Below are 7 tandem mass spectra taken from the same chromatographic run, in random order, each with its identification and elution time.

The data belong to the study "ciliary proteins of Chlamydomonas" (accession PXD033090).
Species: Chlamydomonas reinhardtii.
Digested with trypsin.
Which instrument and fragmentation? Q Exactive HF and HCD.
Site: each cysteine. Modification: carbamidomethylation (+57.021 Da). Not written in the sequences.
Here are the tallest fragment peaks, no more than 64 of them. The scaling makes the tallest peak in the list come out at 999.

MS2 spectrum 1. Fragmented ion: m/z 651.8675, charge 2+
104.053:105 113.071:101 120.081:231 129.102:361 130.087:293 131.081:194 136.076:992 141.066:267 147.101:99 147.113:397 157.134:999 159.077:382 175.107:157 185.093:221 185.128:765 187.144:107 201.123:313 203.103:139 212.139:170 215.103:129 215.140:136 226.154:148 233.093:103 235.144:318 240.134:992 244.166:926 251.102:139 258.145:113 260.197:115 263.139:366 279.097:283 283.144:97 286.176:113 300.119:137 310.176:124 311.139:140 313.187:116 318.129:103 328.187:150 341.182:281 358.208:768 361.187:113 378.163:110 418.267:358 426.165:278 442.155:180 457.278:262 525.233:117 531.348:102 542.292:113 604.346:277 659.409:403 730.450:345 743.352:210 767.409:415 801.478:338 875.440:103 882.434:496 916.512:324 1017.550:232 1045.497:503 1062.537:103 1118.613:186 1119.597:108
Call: ALTTDAAGAISALK [very strong, 99%]
Peak annotations: 129.102 y(1)-H2O, 130.087 y(1)-NH3, 147.113 y(1), 157.134 a(2), 185.128 b(2), 260.197 y(2), 286.176 b(3), 300.119 int TTD-H2O, 313.187 int AGAI, 318.129 int TTD, 418.267 y(4), 531.348 y(5), 659.409 y(7), 730.450 y(8), 801.478 y(9), 916.512 y(10), 1017.550 y(11), 1118.613 y(12)
Further peaks fit a co-eluting peptide: GTVYDYFVNPK (2+, m/z 651.82): 159.077 b(2), 244.166 y(2), 258.145 b(3), 358.208 y(3), 457.278 y(4), 604.346 y(5), 767.409 y(6), 882.434 y(7), 1045.497 y(8)
RT: 101.1 min

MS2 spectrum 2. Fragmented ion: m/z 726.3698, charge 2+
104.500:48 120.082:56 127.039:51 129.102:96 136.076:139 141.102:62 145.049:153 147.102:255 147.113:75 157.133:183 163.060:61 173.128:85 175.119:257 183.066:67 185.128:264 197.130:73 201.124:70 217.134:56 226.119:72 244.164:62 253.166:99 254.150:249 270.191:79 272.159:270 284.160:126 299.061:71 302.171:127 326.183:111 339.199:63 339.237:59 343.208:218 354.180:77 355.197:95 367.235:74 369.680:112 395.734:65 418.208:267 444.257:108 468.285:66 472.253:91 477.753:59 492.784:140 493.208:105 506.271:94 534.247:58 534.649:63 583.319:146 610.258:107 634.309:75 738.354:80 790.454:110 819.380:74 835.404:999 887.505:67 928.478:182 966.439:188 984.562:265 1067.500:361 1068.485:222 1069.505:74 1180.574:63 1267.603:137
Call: IASITMPHEEPAR [very strong, 99%]
Peak annotations: 157.133 a(2), 173.128 int SI-CO, 175.119 y(1), 185.128 b(2), 201.124 int SI, 244.164 a(3), 254.150 b(3)-H2O, 272.159 b(3), 284.160 int SIT-H2O, 302.171 int SIT, 326.183 y(3)-NH3, 343.208 y(3), 367.235 b(4)-H2O, 369.680 y(6)^2, 418.208 y(7)^2, 468.285 b(5)-H2O, 472.253 y(4), 534.247 y(9)^2, 634.309 y(11)^2, 738.354 y(6), 835.404 y(7), 966.439 y(8), 1067.500 y(9), 1180.574 y(10), 1267.603 y(11)
RT: 50.9 min

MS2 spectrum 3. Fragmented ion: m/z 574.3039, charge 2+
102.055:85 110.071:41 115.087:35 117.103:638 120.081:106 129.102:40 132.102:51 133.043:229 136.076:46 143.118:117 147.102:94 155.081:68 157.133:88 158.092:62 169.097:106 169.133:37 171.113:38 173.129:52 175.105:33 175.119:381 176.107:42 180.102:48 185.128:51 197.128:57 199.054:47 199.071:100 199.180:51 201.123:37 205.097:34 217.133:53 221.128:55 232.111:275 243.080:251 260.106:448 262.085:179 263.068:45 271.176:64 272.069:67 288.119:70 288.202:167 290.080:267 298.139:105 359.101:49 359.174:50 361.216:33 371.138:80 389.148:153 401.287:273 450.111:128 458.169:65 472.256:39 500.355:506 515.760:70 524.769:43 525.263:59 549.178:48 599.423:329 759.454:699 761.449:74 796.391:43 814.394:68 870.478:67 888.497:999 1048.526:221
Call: VCECVVILR [very strong, 99%]
Peak annotations: 102.055 imm(E), 133.043 imm(C(cam)), 158.092 y(1)-NH3, 175.119 y(1), 232.111 a(2), 260.106 b(2), 262.085 int CE-CO, 271.176 y(2)-NH3, 272.069 int CE-H2O, 288.202 y(2), 290.080 int CE, 359.174 int CVV, 371.138 b(3)-H2O, 389.148 b(3), 401.287 y(3), 450.111 int CEC, 472.256 int CVVI, 500.355 y(4), 515.760 y(8)-H2O^2, 524.769 y(8)^2, 549.178 b(4), 599.423 y(5), 759.454 y(6), 870.478 y(7)-H2O, 888.497 y(7), 1048.526 y(8)
RT: 69.3 min

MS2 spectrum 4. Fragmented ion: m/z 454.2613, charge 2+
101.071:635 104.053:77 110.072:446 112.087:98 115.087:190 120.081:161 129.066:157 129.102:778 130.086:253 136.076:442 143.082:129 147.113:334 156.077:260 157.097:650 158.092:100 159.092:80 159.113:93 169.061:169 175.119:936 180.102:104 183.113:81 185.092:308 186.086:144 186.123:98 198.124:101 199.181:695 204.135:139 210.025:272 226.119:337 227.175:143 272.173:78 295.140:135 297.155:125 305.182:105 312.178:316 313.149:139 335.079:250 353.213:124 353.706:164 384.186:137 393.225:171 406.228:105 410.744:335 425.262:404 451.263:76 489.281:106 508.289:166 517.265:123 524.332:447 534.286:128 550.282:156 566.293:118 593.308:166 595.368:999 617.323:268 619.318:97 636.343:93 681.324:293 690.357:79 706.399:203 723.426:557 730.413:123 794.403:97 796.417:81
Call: SPQAVIHR [very strong, 99%]
Peak annotations: 101.071 imm(Q), 110.072 imm(H), 112.087 imm(R-NH3), 157.097 a(2), 158.092 y(1)-NH3, 175.119 y(1), 185.092 b(2), 198.124 int PQ-CO, 226.119 int PQ, 295.140 b(3)-H2O, 297.155 int PQA, 312.178 y(2), 313.149 b(3), 353.706 y(6)-NH3^2, 384.186 b(4), 410.744 y(7)^2, 425.262 y(3), 524.332 y(4), 595.368 y(5), 706.399 y(6)-NH3, 723.426 y(6)
RT: 7.1 min

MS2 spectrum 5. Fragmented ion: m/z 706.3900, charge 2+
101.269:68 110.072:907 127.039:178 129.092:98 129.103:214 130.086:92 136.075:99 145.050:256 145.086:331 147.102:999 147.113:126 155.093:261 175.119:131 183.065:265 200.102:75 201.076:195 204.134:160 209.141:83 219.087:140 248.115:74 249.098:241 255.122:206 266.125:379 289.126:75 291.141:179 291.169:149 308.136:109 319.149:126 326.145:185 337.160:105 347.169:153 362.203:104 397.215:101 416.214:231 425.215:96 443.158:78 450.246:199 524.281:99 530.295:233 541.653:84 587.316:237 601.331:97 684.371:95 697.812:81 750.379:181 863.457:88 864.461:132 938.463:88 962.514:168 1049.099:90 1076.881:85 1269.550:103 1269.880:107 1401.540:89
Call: HQALVLYGPAASGK [very strong, 99%]
Peak annotations: 110.072 imm(H), 129.103 y(1)-H2O, 130.086 y(1)-NH3, 136.075 imm(Y), 147.113 y(1), 200.102 int QA, 204.134 y(2), 248.115 b(2)-H2O, 249.098 b(2)-NH3, 266.125 b(2), 291.169 y(3), 319.149 b(3)-H2O, 337.160 b(3), 362.203 y(4), 416.214 y(5)-NH3, 450.246 b(4), 530.295 y(6), 587.316 y(7), 750.379 y(8), 863.457 y(9)
RT: 47.1 min

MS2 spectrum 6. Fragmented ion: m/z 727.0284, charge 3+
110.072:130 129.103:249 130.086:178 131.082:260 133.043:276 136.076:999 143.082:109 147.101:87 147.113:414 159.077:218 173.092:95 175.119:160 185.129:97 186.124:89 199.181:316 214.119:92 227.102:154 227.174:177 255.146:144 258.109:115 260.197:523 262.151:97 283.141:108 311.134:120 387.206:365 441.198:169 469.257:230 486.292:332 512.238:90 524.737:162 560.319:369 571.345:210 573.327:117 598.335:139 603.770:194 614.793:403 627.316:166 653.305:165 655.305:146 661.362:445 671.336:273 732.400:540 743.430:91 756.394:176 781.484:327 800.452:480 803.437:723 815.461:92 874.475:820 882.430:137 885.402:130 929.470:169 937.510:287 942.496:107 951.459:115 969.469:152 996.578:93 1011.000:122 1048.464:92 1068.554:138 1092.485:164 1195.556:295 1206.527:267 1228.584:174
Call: SAYGGNRPSMANVAAATGQLSR [very strong, 99%]
Peak annotations: 131.082 a(2), 136.076 imm(Y), 159.077 b(2), 175.119 y(1), 214.119 int AAA, 262.151 y(2), 560.319 y(5), 603.770 b(12)^2, 653.305 b(13)^2, 661.362 y(6), 732.400 y(7), 803.437 y(8), 874.475 y(9), 929.470 y(19)^2, 1011.000 y(20)^2, 1092.485 b(11), 1206.527 b(12)
Further peaks fit a co-eluting peptide: ILCMHGGLSPELK (2+, m/z 727.88): 147.113 y(1), 227.174 b(2), 260.197 y(2), 387.206 b(3), 486.292 y(4), 573.327 y(5), 655.305 b(5), 743.430 y(7), 800.452 y(8), 882.430 b(8), 937.510 y(9), 969.469 b(9), 1068.554 y(10), 1195.556 b(11), 1228.584 y(11)
RT: 79.4 min

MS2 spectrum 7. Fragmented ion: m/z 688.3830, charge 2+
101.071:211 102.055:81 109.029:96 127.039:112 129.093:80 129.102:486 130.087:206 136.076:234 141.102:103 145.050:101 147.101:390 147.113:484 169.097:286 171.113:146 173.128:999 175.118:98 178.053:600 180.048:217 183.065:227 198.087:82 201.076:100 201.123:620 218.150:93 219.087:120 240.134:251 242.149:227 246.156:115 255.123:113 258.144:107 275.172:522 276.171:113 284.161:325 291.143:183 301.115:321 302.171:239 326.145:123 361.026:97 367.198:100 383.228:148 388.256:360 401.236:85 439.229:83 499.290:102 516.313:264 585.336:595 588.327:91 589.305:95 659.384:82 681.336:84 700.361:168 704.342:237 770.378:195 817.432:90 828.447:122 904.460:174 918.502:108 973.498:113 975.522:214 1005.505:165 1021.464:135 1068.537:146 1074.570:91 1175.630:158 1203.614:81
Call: TVTVFKDPNNIK [very strong, 99%]
Peak annotations: 129.102 y(1)-H2O, 130.087 y(1)-NH3, 147.113 y(1), 173.128 a(2), 201.123 b(2), 284.161 b(3)-H2O, 302.171 b(3), 326.145 int PNN, 383.228 b(4)-H2O, 401.236 b(4), 439.229 int PNNI, 585.336 y(5), 588.327 y(10)^2, 659.384 b(6)-NH3, 700.361 y(6), 828.447 y(7), 975.522 y(8), 1175.630 y(10)
RT: 43.0 min